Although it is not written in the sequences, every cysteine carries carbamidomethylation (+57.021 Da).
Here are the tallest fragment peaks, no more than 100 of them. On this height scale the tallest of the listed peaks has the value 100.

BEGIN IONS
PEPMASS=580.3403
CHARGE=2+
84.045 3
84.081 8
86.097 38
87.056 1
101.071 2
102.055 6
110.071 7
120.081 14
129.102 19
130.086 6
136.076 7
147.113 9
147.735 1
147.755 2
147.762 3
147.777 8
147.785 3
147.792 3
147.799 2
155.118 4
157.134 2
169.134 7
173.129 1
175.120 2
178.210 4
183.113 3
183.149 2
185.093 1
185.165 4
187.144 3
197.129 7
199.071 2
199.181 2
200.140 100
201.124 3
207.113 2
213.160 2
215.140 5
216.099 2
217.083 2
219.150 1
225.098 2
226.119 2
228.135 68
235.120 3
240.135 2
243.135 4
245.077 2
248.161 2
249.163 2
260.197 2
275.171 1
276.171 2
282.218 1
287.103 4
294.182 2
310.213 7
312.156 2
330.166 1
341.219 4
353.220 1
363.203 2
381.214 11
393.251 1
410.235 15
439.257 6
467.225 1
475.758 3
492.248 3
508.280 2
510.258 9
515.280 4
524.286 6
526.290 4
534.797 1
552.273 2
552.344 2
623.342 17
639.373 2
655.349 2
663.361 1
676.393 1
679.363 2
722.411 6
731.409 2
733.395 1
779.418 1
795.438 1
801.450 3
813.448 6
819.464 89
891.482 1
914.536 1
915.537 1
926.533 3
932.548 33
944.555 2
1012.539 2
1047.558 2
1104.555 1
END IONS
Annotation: 147.113 = y1 +K; 260.197 = y2 +L; 623.342 = y5 +FTD; 722.411 = y6 +V; 819.464 = y7 +P; 410.235 = y7^2+; 932.548 = y8 +I; 228.135 = b2 +[Acetyl]-GK; 341.219 = b3 +I; 129.102 = y1-H2O; 130.086 = y1-NH3; 801.450 = y7-H2O; 914.536 = y8-H2O; 200.140 = a2; 169.134 = internal PV-CO; 197.129 = internal PV; 199.071 = internal TD-H2O; 217.083 = internal TD; 310.213 = internal IPV; 312.156 = internal TDL-H2O; 330.166 = internal TDL; 84.081 = immonium K-NH3; 86.097 = immonium L/I; 120.081 = immonium F; 915.537 = y8-H2O M+1
Best hit: [Acetyl]-GKIPVFTDLK 0.98
Mods: acetylation on the N-terminus; Elemental formula: C55H90N12O15; Mass error: +1.0 ppm; Intensity explained: 69%; Bonds covered: 6 of 9

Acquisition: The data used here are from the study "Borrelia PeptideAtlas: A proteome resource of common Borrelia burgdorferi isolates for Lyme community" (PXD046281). Species: Borreliella burgdorferi. Recorded for this sample: run type: fraction series; strain: B31-5A4; extract: total proteome, high pH reversed-phase fractionation; fraction: fraction 9.